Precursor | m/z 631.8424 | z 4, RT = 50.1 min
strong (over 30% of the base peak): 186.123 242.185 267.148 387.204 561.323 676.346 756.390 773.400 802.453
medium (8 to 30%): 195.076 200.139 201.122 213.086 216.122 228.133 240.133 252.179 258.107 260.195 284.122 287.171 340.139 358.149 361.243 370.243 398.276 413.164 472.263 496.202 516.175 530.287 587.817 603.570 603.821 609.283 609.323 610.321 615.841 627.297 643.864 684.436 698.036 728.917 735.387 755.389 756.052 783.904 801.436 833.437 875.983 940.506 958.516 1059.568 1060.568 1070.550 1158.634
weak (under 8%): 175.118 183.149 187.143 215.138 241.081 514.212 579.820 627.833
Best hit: LKQM[Oxidation]QEFFGLKVTGKPDAETLK, probability 99%
Mods: oxidation on M4 | Theoretical neutral mass: 2523.3407 Da | Share of listed intensity explained: 64% | Bond coverage: 16 of 21 | Protein: Interstitial collagenase (MMP1, P03956) | Position in protein: 64-85 | Taxon: Homo sapiens
Peak assignments:
y2 +LK 260.195
y3 +T 361.243
y5 +AE 561.323
y6 +D 676.346
y7 +P 773.400
y7++ 387.204
y9 +GK 958.516
y10 +T 1059.568
y10++ 530.287
y11 +V 1158.634
y11++ 579.820
y12++ +K 643.864
y14++ +GL 728.917
y15++ +F 802.453
y16++ +F 875.983
y17++ +E 940.506
y21++++ 603.570
b2 +LK 242.185
b3 +Q 370.243
y7-H2O 755.389
precursor-CH4SO++++ 615.841
int(GK) 186.123
int(TL-CO) 187.143
int(VT) 201.122
int(PD) 213.086
int(TL) 215.138
int(QE) 258.107
int(PDA) 284.122
int(TGK) 287.171
int(GLKV) 398.276
int(PDAE) 413.164
int(PDAET) 514.212
int(PDAETL) 627.297
y21++++ M+1 603.821
y10 M+1 1060.568

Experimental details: Sample species: Homo sapiens. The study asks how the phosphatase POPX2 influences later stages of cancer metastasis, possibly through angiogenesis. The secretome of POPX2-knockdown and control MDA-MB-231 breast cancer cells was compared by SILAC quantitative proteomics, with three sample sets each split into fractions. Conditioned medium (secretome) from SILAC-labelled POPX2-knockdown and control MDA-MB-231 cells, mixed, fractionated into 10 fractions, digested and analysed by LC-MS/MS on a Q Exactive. Recorded for this sample: strain: MDA-MB-231; material: conditioned medium (secretome); method: SILAC, Q Exactive. Protein digestion was performed with trypsin. Note that fragmentation was by HCD.